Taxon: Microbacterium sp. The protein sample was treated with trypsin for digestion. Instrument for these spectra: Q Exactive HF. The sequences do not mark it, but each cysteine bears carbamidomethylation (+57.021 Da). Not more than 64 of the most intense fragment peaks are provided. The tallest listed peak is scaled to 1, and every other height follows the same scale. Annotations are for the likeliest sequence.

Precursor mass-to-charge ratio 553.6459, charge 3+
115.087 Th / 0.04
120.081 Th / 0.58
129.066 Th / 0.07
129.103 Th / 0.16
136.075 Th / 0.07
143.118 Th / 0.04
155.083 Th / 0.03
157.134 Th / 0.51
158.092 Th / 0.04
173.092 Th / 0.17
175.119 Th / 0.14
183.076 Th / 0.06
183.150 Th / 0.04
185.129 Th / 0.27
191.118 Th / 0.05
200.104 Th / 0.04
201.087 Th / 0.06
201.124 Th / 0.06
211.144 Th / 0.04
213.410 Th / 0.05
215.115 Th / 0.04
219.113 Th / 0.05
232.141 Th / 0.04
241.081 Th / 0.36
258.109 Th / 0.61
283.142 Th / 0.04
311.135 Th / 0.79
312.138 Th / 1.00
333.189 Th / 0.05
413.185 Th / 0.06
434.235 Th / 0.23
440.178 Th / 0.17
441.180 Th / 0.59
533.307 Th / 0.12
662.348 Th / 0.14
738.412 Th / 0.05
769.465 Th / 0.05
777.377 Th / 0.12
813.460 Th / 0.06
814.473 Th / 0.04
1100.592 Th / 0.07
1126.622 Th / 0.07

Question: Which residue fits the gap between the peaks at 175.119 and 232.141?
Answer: The step is 57.022; glycine (G) has residue mass 57.021 and matches it.

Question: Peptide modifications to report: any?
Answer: No modification to report.

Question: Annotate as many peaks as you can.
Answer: 175.119 y1 +R; 232.141 y2 +G; 333.189 y3 +T; 434.235 y4 +T; 533.307 y5 +V; 662.348 y6 +E; 777.377 y7 +D; 1100.592 y10 +PLI; 185.129 b2 +IA; 1126.622 b10; 158.092 y1-NH3; 215.115 y2-NH3; 157.134 a2; 120.081 imm(F)

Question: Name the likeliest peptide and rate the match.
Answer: IAFARPLIDEVTTGR (firm)

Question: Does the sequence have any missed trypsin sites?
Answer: No.

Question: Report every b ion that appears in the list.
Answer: b2 and b10.